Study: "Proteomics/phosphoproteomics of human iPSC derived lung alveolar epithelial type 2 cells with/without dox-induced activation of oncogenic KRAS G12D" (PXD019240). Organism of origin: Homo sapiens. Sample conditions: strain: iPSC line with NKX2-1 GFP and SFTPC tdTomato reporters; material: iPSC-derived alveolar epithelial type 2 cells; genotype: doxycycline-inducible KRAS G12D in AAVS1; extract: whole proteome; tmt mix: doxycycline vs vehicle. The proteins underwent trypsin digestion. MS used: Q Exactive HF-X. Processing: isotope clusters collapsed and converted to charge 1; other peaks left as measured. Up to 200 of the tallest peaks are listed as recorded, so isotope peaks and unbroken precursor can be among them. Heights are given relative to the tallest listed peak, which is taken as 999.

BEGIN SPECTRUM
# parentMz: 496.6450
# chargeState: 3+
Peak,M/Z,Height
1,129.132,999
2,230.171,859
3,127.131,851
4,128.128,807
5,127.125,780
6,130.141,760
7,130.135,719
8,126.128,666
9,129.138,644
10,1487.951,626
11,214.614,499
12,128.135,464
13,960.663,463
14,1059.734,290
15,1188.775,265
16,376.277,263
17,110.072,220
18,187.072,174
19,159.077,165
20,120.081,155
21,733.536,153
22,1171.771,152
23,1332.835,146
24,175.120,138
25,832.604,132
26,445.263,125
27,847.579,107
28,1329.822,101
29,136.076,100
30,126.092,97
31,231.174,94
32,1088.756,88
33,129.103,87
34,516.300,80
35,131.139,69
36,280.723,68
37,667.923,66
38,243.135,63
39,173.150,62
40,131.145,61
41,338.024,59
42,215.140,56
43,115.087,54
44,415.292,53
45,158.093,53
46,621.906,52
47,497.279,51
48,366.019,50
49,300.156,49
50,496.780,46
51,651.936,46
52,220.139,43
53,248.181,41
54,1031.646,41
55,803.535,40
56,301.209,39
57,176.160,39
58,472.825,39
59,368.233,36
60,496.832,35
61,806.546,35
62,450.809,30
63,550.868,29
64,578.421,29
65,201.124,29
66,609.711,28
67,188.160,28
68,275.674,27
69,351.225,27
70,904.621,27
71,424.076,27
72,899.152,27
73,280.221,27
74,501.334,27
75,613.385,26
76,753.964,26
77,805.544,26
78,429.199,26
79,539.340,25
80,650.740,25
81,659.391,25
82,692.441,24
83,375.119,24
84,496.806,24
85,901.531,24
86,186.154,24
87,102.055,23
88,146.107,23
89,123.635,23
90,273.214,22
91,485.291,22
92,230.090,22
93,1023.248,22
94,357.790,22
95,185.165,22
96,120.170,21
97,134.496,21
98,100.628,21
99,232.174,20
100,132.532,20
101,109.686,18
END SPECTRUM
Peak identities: 376.28 y1 +K(tmt), 733.54 y2 +K(tmt), 832.60 y3 +V, 960.66 y4 +Q, 1059.73 y5 +V, 1188.78 y6 +E, 187.07 b2 +DA, 300.16 b3 +L, 429.20 b4 +E, 159.08 a2, 102.06 Imm-E, 230.17 cleaved tag, 126.13 tag reporter, 127.13 tag reporter, 127.13 tag reporter, 128.13 tag reporter, 128.14 tag reporter, 129.13 tag reporter, 129.14 tag reporter, 130.14 tag reporter, 130.14 tag reporter, 131.14 tag reporter, 131.15 tag reporter, 231.17 cleaved tag 13C
Suggested sequence: DALEVQVK(tmt)K(tmt)
Estimated probability: 99%
Modifications: a TMT 6/10/11-plex tag on K8 and a TMT 6/10/11-plex tag on K9; Chemical formula: C61[13C]8H120N14[15N]2O19; Monoisotopic mass: 1486.9125 Da; Precursor mass error: +0.5 ppm; Explained intensity: 67%; Bonds covered: 7 of 8; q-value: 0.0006; Source protein: RING finger protein unkempt homolog (UNK, Q9C0B0); Protein's organism: Homo sapiens; Observed mass: 1486.913 Da